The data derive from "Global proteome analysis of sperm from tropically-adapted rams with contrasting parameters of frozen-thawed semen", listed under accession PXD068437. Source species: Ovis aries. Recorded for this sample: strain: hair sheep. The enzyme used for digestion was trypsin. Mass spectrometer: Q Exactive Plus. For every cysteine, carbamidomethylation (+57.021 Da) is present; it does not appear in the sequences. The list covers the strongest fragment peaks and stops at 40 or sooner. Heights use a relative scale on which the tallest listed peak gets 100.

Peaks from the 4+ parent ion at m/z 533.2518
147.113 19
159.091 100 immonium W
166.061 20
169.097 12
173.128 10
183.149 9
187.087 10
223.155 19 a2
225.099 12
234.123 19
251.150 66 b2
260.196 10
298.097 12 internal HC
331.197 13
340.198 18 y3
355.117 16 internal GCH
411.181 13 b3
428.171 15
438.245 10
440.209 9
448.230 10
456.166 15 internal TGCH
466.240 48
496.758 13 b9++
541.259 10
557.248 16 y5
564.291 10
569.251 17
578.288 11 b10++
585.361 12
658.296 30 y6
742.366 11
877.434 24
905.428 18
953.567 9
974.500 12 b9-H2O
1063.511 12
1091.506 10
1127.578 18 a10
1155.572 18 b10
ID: LHCAGRPLSYWMTGCHLA, 90%
Modifications: only the fixed ones
Calculated monoisotopic mass: 2128.9757 Da
Explained intensity: 51%
Measured neutral mass: 2128.978 Da